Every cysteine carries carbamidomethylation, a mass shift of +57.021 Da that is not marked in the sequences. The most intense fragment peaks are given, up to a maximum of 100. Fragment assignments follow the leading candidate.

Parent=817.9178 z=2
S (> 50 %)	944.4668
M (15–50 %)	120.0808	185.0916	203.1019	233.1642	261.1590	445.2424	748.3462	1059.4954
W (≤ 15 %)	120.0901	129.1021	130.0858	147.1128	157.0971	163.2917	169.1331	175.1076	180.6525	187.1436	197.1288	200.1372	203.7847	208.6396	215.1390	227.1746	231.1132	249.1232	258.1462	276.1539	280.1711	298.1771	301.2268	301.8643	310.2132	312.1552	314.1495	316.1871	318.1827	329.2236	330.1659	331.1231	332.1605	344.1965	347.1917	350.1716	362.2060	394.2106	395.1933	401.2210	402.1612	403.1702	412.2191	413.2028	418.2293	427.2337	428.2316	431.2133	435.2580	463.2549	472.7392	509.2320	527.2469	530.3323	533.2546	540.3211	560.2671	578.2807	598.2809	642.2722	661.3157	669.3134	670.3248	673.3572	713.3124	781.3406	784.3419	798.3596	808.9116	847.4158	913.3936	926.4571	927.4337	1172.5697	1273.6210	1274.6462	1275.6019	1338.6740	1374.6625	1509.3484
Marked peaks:
- 147.1128: y(1) +K
- 276.1539: y(2) +E
- 347.1917: y(3) +A
- 418.2293: y(4) +A
- 533.2546: y(5) +D
- 661.3157: y(6) +Q
- 748.3462: y(7) +S
- 847.4158: y(8) +V
- 944.4668: y(9) +P
- 472.7392: y(9)++
- 1059.4954: y(10) +D
- 1172.5697: y(11) +L
- 1273.6210: y(12) +T
- 1374.6625: y(13) +T
- 261.1590: b(2) +IF
- 362.2060: b(3) +T
- 463.2549: b(4) +T
- 129.1021: y(1)-H2O
- 130.0858: y(1)-NH3
- 258.1462: y(2)-H2O
- 330.1659: y(3)-NH3
- 926.4571: y(9)-H2O
- 927.4337: y(9)-NH3
- 578.2807: y(11)-NH3++
- 344.1965: b(3)-H2O
- 445.2424: b(4)-H2O
- 673.3572: b(6)-H2O
- 233.1642: a(2)
- 435.2580: a(4)
- 808.9116: parent-H2O++
- 169.1331: internal-PV-CO
- 175.1076: internal-TT-CO
- 185.0916: internal-TT-H2O
- 187.1436: internal-TL-CO
- 197.1288: internal-PV
- 203.1019: internal-TT
- 215.1390: internal-TL
- 231.1132: internal-FT-H2O
- 249.1232: internal-FT
- 298.1771: internal-TTL-H2O
- 312.1552: internal-DPV
- 316.1871: internal-TTL
- 331.1231: internal-SQD
- 332.1605: internal-FTT-H2O
- 350.1716: internal-FTT
- 402.1612: internal-SQDA
- 412.2191: internal-PVSQ
- 431.2133: internal-TTLD
- 527.2469: internal-PVSQD
- 598.2809: internal-PVSQDA
- 120.0808: imm(F)
Proposed peptide: IFTTLDPVSQDAAEK
Assignment confidence: very strong
Competing matches: -
Chemical formula: C72H115N17O26
Monoisotopic mass: 1633.8199 Da
Matched intensity: 82%
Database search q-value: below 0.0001
Observed mass: 1633.821 Da

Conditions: Digestion was done with trypsin. Mass spectrometer Q Exactive, fragmentation HCD.